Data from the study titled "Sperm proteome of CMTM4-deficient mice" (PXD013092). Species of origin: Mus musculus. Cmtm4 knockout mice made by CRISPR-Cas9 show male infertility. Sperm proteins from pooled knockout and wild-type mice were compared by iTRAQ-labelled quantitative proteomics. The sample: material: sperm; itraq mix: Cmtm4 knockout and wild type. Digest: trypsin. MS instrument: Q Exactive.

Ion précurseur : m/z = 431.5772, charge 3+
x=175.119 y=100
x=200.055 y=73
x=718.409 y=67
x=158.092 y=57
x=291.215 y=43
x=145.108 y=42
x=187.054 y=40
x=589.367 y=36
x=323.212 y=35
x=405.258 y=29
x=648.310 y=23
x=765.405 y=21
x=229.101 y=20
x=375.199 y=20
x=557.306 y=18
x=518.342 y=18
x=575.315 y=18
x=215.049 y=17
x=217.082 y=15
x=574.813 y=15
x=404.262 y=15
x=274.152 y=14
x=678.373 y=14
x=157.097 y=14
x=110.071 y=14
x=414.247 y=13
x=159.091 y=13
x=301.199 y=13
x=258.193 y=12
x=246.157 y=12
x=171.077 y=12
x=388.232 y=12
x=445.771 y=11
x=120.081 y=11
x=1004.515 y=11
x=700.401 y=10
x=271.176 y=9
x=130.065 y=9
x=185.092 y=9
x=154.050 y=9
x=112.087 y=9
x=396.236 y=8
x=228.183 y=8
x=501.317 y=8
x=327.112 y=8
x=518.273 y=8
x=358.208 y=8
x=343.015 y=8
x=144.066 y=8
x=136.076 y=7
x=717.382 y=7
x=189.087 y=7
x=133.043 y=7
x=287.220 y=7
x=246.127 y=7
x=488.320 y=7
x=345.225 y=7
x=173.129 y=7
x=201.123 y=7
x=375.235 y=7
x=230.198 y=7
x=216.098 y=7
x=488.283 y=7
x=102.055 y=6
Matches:
#1 (itraq4)-LK(itraq4)DSWAER [confident]
PTMs: an iTRAQ 4-plex tag on the N-terminus and an iTRAQ 4-plex tag on K2
Molecular formula: C52[13C]6H93N15[15N]2O16
Monoisotopic mass: 1291.7128 Da
Precursor mass error: -2.4 ppm
Explained intensity: 29%
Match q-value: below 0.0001
Protein: Lanosterol 14-alpha demethylase (Cyp51a1, Q8K0C4)
Position in protein: 411-418
Residues whose order the peaks leave open: K2-D3, S4-W5, A6-E7
Peak labels:
175.119: y1 +R
375.199: y3 +AE
648.310: y5 +SW
518.273: y7^2+ +K(itraq4)D
258.193: b1 +(itraq4)-L
323.212: b3^2+ +K(itraq4)D
158.092: y1-NH3
230.198: a1
102.055: immonium E
112.087: immonium R-NH3
159.091: immonium W
145.108: tag ion